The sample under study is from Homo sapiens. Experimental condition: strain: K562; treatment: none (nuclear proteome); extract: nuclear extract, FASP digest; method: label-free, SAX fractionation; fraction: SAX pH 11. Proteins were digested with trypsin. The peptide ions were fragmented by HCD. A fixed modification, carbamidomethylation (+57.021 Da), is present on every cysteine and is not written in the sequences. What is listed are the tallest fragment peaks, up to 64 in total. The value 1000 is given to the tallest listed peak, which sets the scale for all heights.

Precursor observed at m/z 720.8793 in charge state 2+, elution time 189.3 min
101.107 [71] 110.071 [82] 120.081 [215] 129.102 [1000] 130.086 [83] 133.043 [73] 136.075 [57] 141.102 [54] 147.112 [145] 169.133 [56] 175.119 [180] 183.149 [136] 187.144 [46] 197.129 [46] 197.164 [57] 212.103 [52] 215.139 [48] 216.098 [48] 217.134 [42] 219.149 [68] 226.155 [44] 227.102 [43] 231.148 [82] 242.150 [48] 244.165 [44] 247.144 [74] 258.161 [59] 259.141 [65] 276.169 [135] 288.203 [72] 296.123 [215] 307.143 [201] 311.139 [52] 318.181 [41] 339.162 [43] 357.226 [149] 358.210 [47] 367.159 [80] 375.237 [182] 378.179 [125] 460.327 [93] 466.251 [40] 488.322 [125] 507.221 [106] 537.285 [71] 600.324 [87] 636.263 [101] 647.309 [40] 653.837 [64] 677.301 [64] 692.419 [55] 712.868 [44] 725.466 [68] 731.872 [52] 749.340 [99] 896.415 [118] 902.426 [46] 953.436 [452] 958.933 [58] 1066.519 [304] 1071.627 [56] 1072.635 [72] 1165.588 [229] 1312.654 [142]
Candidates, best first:
* KFVIGFIEEACK (confidence 0.99)
Molecular formula: C67H105N15O18S; Calculated mass: 1439.7483 Da; Precursor error: -2.9 ppm; Cleavages seen: 11 of 11; Source protein: Symplekin (SYMPK, Q92797); Species: Homo sapiens; Measured neutral mass: 1439.744 Da
Fragment annotation: 147.112: y1, 307.143: y2, 378.179: y3, 507.221: y4, 636.263: y5, 749.340: y6, 896.415: y7, 953.436: y8, 1066.519: y9, 1165.588: y10, 1312.654: y11, 276.169: b2, 375.237: b3, 488.322: b4, 129.102: y1-H2O, 130.086: y1-NH3, 258.161: b2-H2O, 259.141: b2-NH3, 357.226: b3-H2O, 358.210: b3-NH3, 101.107: a1, 460.327: a4, 219.149: int. FV-CO, 247.144: int. FV, 318.181: int. IGF, 120.081: Imm-F, 133.043: Imm-C(cam)